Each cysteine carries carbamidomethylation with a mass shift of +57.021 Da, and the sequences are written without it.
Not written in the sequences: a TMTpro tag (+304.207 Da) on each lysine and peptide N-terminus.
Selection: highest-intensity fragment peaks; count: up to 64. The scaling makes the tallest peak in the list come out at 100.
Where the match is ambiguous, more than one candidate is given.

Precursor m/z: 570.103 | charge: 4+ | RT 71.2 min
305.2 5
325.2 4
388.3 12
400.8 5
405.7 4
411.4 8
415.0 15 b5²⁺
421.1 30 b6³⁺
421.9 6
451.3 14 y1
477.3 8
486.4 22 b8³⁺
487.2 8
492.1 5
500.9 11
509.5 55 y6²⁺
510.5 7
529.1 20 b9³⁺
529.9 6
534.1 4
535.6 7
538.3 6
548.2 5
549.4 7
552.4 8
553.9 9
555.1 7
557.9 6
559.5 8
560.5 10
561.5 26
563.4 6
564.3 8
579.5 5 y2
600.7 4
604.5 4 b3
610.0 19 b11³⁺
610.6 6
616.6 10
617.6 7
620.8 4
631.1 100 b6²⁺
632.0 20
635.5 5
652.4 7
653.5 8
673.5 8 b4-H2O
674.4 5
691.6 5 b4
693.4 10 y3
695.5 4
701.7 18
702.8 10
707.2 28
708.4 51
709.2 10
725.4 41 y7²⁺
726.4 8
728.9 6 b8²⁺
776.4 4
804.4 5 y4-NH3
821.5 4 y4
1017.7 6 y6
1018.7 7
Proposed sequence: LVSSHKPVQNQK (firm)
Calculated monoisotopic mass: 2276.3786 Da
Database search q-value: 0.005
Protein's organism: Homo sapiens
Stretches of unproven order: L1-S3, P7-V8

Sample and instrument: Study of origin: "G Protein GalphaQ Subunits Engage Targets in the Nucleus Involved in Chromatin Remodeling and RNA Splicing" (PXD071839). The sample material stems from Homo sapiens. Proximity labeling screen to identify signaling partners of the G protein alpha subunit Galphaq in HEK293A cells using TurboID fused to wild-type or constitutively active (Q209L) Galphaq, with a plasma membrane-targeted TurboID-CaaX as a non-specific control, each in triplicate. Biotinylated proteins were captured by streptavidin and quantified by TMT10plex multiplexed LC-MS/MS. Experimental condition: strain: HEK293A; material: cells; extract: streptavidin pulldown of biotinylated proteins; multiplexed conditions: Galphaq(Q209L)-TurboID, Galphaq(wild type)-TurboID, TurboID-CaaX control. Digestion enzyme: trypsin. Instrument: Orbitrap Fusion; fragmentation: CID. Fragment masses are of low resolution, good to about 0.5 m/z.